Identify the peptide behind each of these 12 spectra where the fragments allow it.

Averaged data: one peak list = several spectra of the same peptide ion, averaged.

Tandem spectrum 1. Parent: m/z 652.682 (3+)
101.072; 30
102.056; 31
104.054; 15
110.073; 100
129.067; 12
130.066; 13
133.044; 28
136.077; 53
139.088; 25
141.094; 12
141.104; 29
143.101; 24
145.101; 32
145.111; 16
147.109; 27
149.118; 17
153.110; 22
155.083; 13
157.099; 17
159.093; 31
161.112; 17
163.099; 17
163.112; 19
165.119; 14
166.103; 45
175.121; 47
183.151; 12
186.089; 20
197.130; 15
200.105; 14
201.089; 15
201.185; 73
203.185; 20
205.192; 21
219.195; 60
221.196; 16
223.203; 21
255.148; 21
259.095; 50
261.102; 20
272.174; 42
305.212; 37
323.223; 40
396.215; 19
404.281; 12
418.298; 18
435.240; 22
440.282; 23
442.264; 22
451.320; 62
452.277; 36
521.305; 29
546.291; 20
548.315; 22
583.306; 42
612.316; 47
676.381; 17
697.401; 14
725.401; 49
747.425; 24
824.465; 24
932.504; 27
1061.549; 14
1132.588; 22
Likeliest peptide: (+304.21)-FC(+57.02)LVAEGQAQLYPR (secure)
Calculated monoisotopic mass: 1955.0242 Da
Bond coverage: 10 of 13
Residues the ladder does not order: F1-C2, G7-Q8, Q10-L11
Assigned peaks: 101.072: imm. Q, 102.056: imm. E, 133.044: imm. C(cam), 136.077: imm. Y, 175.121: y1, 255.148: y2-NH3, 272.174: y2, 305.212: whole tag, 435.240: y3, 612.316: b2, 676.381: y5, 697.401: a3, 725.401: b3, 747.425: y6, 824.465: b4, 932.504: y8, 1061.549: y9, 1132.588: y10

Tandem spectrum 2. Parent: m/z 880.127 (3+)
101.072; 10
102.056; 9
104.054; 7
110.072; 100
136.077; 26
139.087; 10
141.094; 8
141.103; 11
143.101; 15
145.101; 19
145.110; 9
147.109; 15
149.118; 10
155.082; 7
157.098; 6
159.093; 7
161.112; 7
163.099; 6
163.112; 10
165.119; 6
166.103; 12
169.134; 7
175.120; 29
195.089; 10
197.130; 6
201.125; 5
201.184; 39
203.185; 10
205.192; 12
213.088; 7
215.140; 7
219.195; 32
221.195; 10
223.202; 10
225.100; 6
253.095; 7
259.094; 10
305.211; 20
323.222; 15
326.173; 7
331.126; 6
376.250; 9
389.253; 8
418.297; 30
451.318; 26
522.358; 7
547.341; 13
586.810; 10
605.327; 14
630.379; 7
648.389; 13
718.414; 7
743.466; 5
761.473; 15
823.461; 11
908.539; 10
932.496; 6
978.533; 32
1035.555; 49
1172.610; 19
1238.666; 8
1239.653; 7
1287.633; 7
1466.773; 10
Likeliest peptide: (+304.21)-IETLFTNDLDHGPYISETLR (secure)
Calculated monoisotopic mass: 2637.3593 Da
Bond coverage: 14 of 19
Residues the ladder does not order: T6-D8, P13-Y14, S16-E17, T18-L19
Assigned peaks: 102.056: imm. E, 110.072: imm. H, 136.077: imm. Y, 155.082: internal GP, 175.120: y1, 195.089: internal HG, 197.130: internal TL-H2O, 201.125: internal IS, 215.140: internal TL, 225.100: internal DH-CO, 253.095: internal DH, 305.211: whole tag, 331.126: internal TND, 389.253: y3, 418.297: b1, 547.341: b2, 586.810: y10 2+, 605.327: y5, 630.379: b3-H2O, 648.389: b3, 718.414: y6, 743.466: b4-H2O, 761.473: b4, 908.539: b5, 978.533: y8, 1035.555: y9, 1172.610: y10, 1238.666: b8, 1239.653: b8 isotope, 1287.633: y11, 1466.773: b10

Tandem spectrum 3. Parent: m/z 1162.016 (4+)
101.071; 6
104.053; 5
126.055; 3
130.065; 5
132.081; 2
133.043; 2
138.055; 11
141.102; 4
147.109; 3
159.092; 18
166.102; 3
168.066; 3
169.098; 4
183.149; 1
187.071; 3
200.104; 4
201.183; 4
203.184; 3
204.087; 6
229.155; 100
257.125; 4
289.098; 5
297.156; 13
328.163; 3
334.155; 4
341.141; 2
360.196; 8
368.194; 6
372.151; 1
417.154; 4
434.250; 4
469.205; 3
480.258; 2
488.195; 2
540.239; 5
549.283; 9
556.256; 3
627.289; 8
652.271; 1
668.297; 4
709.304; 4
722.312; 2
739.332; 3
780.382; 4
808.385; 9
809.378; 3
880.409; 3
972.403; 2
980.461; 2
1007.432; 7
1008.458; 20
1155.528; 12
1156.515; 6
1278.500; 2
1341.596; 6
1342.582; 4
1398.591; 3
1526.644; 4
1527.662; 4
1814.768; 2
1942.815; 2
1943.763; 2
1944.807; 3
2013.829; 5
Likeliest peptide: (+304.21)-EDC(+57.02)VAEFGEGQC(+57.02)QQAPAQAGMAPENQAQAQQSSGSFWMPL (probable)
Calculated monoisotopic mass: 4644.0357 Da
Bond coverage: 15 of 39
Residues the ladder does not order: A5-E6, G8-E9, C12-Q13, P16-G34, S35-W37, P39-L40
Assigned peaks: 101.071: imm. Q, 104.053: imm. M, 133.043: imm. C(cam), 141.102: internal AP-CO, 159.092: imm. W, 169.098: internal AP, 187.071: internal GE, 200.104: internal QA, 229.155: y2, 257.125: internal QQ, 289.098: internal QC(+57.02), 297.156: internal QAP, 328.163: internal QQA, 334.155: internal FW, 341.141: internal PEN, 360.196: y3, 368.194: internal QAPA, 372.151: internal ENQ, 417.154: internal QC(+57.02)Q, 434.250: b1, 469.205: internal PENQ, 488.195: internal C(+57.02)QQA, 540.239: internal PENQA, 549.283: b2, 556.256: internal PAQAGM, 668.297: internal PENQAQ, 709.304: b3, 780.382: y6, 808.385: b4, 809.378: b4 isotope, 980.461: a6, 1008.458: b6, 1155.528: b7, 1156.515: b7 isotope, 1341.596: b9, 1342.582: b9 isotope, 1398.591: b10, 1526.644: b11, 1527.662: b11 isotope, 1814.768: b13, 1942.815: b14, 2013.829: b15

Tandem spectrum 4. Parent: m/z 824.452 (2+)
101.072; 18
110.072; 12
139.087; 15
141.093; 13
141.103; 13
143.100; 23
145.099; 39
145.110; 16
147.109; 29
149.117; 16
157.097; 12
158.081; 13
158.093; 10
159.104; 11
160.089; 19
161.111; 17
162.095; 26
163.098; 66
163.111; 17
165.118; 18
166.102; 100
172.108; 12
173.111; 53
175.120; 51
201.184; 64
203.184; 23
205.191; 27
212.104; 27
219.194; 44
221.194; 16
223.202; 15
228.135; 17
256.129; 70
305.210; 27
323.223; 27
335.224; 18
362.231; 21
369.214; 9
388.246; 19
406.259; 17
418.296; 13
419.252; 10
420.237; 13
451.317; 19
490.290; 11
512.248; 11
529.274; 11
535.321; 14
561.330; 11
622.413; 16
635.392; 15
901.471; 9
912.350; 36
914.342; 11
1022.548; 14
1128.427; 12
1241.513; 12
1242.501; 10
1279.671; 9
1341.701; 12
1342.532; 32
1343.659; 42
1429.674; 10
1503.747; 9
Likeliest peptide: (+304.21)-GGAASVASITPQER (probable)
Calculated monoisotopic mass: 1646.8895 Da
Bond coverage: 7 of 13
Residues the ladder does not order: S5-V6, A7-T10, P11-E13
Assigned peaks: 101.072: imm. Q, 158.093: y1-NH3, 175.120: y1, 305.210: whole tag, 362.231: b1, 419.252: b2, 490.290: b3, 512.248: y4-NH3, 529.274: y4, 561.330: b4, 901.471: y8

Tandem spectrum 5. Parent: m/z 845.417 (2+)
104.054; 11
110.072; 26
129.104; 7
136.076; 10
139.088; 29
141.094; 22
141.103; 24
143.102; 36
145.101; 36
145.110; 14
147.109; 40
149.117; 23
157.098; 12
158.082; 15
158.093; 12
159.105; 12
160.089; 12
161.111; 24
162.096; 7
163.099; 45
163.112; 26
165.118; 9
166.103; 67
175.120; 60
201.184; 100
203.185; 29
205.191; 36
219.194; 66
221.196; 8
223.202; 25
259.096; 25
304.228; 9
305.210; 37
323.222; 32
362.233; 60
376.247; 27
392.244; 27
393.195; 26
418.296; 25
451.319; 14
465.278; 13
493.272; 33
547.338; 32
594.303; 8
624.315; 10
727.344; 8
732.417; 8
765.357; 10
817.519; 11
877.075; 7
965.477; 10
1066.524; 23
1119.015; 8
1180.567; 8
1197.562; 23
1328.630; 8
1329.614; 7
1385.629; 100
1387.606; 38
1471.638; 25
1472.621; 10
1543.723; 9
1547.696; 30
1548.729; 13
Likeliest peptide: (+304.21)-GMMTTVSGVEMSR (secure)
Calculated monoisotopic mass: 1688.8203 Da
Bond coverage: 7 of 12
Residues the ladder does not order: T5-V6, S7-E10, M11-S12
Assigned peaks: 104.054: imm. M, 158.093: y1-NH3, 175.120: y1, 305.210: whole tag, 362.233: b1, 393.195: y3, 465.278: a2, 493.272: b2, 624.315: b3, 765.357: y7, 965.477: y9, 1066.524: y10, 1197.562: y11, 1328.630: y12, 1329.614: y12 isotope

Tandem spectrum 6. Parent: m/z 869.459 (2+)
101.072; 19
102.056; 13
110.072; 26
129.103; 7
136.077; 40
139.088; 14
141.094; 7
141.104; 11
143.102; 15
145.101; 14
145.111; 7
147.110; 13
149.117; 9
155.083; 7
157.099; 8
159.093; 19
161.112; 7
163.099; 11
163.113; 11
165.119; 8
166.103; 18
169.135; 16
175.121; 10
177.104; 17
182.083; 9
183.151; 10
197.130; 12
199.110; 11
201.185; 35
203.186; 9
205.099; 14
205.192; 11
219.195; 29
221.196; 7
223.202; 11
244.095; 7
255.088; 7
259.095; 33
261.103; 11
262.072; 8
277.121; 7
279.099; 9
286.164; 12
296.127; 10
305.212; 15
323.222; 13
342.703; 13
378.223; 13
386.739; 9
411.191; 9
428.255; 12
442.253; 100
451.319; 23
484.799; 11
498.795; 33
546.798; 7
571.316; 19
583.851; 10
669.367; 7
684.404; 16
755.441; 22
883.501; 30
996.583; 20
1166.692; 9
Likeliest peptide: (+304.21)-HELAQLLGFENY (secure)
Calculated monoisotopic mass: 1736.9040 Da
Bond coverage: 8 of 11
Residues the ladder does not order: H1-E2, L7-G8, F9-E10
Assigned peaks: 101.072: imm. Q, 102.056: imm. E, 110.072: imm. H, 136.077: imm. Y, 182.083: y1, 279.099: y2-NH3, 296.127: y2, 305.212: whole tag, 498.795: b6 2+, 571.316: b2, 583.851: b8 2+, 684.404: b3, 755.441: b4, 883.501: b5, 996.583: b6, 1166.692: b8

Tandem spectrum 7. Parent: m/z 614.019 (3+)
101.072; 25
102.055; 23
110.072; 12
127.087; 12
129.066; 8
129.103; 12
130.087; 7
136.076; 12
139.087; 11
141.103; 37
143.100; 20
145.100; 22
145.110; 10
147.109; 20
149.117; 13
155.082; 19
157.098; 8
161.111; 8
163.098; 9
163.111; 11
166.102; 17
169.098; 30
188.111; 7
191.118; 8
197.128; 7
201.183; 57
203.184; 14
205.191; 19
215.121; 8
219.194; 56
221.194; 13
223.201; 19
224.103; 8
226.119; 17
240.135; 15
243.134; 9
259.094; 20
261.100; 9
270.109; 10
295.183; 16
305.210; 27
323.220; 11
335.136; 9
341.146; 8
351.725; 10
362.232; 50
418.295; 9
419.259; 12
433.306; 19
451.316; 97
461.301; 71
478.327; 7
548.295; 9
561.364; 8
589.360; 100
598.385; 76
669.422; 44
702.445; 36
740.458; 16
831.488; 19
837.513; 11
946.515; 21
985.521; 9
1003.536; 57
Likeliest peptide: (+304.21)-GVQLEDGPAAFK(+304.21) (secure)
Calculated monoisotopic mass: 1839.0352 Da
Bond coverage: 11 of 11
Residues the ladder does not order: none
Assigned peaks: 101.072: imm. Q, 102.055: imm. E, 127.087: internal GP-CO, 141.103: internal PA-CO, 155.082: internal GP, 169.098: internal PA, 226.119: internal GPA, 240.135: internal PAA, 243.134: internal LE, 270.109: internal DGP, 305.210: whole tag, 341.146: internal DGPA, 362.232: b1, 419.259: y5 2+, 433.306: a2, 451.316: y1, 461.301: b2, 561.364: a3, 589.360: b3, 598.385: y2, 669.422: y3, 702.445: b4, 740.458: y4, 831.488: b5, 837.513: y5, 946.515: b6, 985.521: b7-H2O, 1003.536: b7

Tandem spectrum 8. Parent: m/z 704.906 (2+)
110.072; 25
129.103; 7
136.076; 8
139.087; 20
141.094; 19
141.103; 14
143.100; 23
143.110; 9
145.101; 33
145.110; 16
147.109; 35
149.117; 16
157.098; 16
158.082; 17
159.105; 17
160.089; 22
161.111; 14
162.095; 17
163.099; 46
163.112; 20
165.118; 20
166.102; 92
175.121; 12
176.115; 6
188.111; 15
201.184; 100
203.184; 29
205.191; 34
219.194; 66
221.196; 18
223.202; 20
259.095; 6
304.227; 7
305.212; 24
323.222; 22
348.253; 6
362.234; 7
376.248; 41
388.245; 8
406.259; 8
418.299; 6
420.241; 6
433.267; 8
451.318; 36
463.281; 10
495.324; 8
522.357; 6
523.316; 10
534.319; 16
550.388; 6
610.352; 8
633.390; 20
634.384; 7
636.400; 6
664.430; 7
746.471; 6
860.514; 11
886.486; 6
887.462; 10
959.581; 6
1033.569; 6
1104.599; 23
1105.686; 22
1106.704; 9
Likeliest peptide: (+304.21)-AFSYNAK(+304.21) (probable)
Calculated monoisotopic mass: 1407.7972 Da
Bond coverage: 6 of 6
Residues the ladder does not order: none
Assigned peaks: 136.076: imm. Y, 305.212: whole tag, 348.253: a1, 376.248: b1, 451.318: y1, 495.324: a2, 522.357: y2, 523.316: b2, 610.352: b3, 636.400: y3, 886.486: y5, 887.462: b5, 1033.569: y6

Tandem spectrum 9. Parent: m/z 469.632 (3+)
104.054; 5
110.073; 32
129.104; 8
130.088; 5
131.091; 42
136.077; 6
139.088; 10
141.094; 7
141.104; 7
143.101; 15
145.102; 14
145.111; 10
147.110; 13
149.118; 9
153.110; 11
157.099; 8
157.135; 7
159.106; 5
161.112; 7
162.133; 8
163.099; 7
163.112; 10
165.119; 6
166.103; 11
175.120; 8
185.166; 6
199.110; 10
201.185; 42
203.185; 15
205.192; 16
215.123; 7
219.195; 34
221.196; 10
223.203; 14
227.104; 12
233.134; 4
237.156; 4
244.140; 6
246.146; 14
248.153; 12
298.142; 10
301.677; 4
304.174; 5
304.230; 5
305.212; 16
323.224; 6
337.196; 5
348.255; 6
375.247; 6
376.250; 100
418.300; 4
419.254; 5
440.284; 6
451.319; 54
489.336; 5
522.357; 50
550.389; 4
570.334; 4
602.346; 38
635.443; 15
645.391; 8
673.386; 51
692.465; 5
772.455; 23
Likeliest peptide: (+304.21)-APEAVIAK(+304.21) (secure)
Calculated monoisotopic mass: 1405.8754 Da
Bond coverage: 6 of 7
Residues the ladder does not order: P2-E3
Assigned peaks: 298.142: internal PEA, 305.212: whole tag, 348.255: a1, 376.250: b1, 451.319: y1, 522.357: y2, 602.346: b3, 635.443: y3, 645.391: a4, 673.386: b4, 772.455: b5

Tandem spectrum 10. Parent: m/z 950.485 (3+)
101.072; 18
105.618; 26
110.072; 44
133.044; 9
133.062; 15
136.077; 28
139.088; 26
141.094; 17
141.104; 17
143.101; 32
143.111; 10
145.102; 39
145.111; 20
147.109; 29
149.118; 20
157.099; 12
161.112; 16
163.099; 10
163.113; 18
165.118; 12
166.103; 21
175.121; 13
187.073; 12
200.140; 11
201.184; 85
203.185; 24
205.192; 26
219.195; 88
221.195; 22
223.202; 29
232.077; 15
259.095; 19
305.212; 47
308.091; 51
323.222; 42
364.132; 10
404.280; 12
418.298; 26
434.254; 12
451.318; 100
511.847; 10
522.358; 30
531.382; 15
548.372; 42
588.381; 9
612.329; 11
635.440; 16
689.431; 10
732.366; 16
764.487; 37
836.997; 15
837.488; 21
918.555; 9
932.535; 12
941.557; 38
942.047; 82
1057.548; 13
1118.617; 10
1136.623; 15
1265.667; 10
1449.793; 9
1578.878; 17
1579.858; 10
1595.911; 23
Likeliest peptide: (+304.21)-IITSAQQADITVADGSHVINFC(+57.02)AN (uncertain)
Assigned peaks: 101.072: imm. Q, 110.072: imm. H, 133.044: imm. C(cam), 133.062: y1, 187.073: y2-NH3, 305.212: whole tag, 364.132: y3, 418.298: b1, 531.382: b2, 918.555: b6

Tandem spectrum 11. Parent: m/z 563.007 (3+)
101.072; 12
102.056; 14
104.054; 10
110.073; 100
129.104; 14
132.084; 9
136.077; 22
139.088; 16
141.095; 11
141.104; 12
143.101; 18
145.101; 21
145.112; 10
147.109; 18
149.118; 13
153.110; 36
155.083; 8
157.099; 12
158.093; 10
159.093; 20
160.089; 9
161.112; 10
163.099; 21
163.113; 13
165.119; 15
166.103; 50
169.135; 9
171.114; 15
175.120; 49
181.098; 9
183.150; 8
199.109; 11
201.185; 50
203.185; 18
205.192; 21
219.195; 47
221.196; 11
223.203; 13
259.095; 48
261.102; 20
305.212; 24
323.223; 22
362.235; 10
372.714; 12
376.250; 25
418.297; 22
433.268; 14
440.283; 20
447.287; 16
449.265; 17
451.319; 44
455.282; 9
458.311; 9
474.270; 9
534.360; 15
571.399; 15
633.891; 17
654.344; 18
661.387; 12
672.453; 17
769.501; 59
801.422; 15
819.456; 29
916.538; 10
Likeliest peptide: (+304.21)-AADVTGVPTLLVAR (secure)
Calculated monoisotopic mass: 1685.9983 Da
Bond coverage: 9 of 13
Residues the ladder does not order: D3-V4, T5-G6, L11-A13
Assigned peaks: 158.093: y1-NH3, 175.120: y1, 305.212: whole tag, 376.250: b1, 447.287: b2, 458.311: y4, 571.399: y5, 661.387: b4, 672.453: y6, 769.501: y7, 819.456: b6

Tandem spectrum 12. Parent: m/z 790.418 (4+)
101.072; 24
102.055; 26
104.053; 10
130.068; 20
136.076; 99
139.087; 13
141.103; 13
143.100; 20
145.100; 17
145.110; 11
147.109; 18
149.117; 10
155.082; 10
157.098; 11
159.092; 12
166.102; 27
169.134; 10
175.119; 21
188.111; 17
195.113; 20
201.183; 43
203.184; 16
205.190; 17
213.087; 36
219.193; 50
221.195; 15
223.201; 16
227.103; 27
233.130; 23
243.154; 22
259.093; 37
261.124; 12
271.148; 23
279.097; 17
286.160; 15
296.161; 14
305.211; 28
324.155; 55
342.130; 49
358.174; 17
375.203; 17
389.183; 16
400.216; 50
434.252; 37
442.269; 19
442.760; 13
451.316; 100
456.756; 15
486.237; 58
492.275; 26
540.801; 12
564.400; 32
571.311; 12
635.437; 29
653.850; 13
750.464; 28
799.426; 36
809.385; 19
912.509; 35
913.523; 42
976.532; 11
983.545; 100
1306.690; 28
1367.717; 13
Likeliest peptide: (+304.21)-HELDIAPPEPPYQPDEIYDALK(+304.21) (secure)
Calculated monoisotopic mass: 3157.6433 Da
Bond coverage: 13 of 21
Residues the ladder does not order: L3-D4, P8-E9, P10-Q13, P14-I17
Assigned peaks: 101.072: imm. Q, 102.055: imm. E, 136.076: imm. Y, 195.113: internal PP, 213.087: internal PD, 227.103: internal PE, 233.130: internal PY-CO, 261.124: internal PY, 279.097: internal YD, 286.160: b2 2+, 305.211: whole tag, 324.155: internal PPE, 342.130: internal PDE, 358.174: internal PPY, 389.183: internal PYQ, 400.216: b4 2+, 442.269: b1, 451.316: y1, 456.756: b5 2+, 486.237: internal PPYQ, 492.275: b6 2+, 540.801: b7 2+, 564.400: y2, 571.311: b2, 635.437: y3, 653.850: b9 2+, 750.464: y4, 799.426: b4, 912.509: b5, 913.523: y5, 983.545: b6, 1306.690: b9, 1367.717: y9

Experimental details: The origin of the sample is Escherichia coli. Peptides were fragmented with HCD.